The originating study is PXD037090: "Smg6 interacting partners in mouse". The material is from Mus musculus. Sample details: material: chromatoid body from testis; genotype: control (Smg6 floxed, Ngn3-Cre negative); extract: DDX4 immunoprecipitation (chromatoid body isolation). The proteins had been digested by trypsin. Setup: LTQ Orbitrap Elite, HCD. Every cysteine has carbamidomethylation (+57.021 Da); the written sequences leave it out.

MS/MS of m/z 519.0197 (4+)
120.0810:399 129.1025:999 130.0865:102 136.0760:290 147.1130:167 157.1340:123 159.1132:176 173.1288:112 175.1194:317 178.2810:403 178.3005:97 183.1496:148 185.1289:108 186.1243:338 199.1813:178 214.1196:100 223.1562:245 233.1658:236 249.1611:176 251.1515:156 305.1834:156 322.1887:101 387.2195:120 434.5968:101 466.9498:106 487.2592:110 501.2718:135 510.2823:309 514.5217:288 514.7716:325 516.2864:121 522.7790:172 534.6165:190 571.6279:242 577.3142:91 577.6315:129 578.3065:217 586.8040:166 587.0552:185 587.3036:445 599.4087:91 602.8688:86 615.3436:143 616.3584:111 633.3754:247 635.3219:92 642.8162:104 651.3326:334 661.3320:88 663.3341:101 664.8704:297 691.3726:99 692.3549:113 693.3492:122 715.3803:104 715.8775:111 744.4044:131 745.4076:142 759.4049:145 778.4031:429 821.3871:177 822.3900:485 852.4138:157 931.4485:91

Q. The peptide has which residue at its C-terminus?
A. Arginine (R).

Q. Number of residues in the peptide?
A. A total of 18 residues.

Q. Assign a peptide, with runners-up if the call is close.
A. QTIETAKQEAAEEREAIR [high]

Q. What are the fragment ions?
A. 587.3036 y10^2 | 651.3326 y11^2 | 514.7716 parent-17^4 | 175.1194 y1 | 514.5217 parent-18^4 | 534.6165 y14^3 | 522.7790 y9^2 | 577.6315 y15^3 | 387.2195 y6^2 | 715.8775 y12^2 iso1 | 487.2592 y8^2 | 642.8162 y11-17^2 | 715.3803 y12^2

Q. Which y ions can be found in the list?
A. y1, y6, y8, y9, y10, y11, y12, y14 and y15.

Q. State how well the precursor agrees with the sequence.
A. Calculation gives m/z 519.0197, hence an error of -0.1 ppm.